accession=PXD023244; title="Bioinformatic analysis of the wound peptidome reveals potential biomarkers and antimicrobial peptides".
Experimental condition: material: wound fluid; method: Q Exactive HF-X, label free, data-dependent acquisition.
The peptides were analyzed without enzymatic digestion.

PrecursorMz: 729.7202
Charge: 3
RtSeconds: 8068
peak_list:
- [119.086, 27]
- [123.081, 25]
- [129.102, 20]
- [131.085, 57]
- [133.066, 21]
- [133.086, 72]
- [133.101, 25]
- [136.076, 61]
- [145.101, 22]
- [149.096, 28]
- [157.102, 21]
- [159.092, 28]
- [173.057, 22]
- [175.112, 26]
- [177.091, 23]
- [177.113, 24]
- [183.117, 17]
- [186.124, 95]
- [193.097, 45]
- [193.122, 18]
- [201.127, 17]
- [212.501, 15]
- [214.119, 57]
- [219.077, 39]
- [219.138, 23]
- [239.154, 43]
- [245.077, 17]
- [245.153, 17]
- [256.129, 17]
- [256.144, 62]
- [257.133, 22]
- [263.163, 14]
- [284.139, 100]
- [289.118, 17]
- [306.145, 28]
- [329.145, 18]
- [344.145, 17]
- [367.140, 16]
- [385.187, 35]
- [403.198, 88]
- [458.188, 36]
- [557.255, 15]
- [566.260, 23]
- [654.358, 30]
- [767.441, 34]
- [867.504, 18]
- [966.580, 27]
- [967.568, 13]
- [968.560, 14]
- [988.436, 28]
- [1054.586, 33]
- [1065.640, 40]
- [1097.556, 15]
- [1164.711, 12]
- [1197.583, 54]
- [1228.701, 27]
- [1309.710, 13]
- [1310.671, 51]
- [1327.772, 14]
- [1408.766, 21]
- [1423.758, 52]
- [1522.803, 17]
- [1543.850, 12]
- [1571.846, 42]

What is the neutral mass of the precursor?
2186.139 Da, found by subtracting 1.00728 from the m/z and multiplying the difference by 3.

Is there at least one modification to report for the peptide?
No, nothing to report.

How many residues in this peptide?
It has 20 residues.

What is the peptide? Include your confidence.
NVDEVGGEALGRLLVVYPWT
Match confidence: 99%
Could also be: none close

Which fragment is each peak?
{"136.076": "imm(Y)", "159.092": "imm(W)", "186.124": "a2+", "214.119": "b2+", "306.145": "y2+", "329.145": "b3+", "344.145": "internal-VDE", "385.187": "y3-H2O+", "403.198": "y3+", "458.188": "b4+", "557.255": "b5+", "566.260": "y4+", "1197.583": "b12+", "1310.671": "b13+", "1423.758": "b14+"}

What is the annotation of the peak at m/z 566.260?
m/z 566.260 represents y4+, namely the last 4 residues (YPWT), charge 1+.

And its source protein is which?
Hemoglobin subunit beta (HBB, P68871), residues 20 to 39.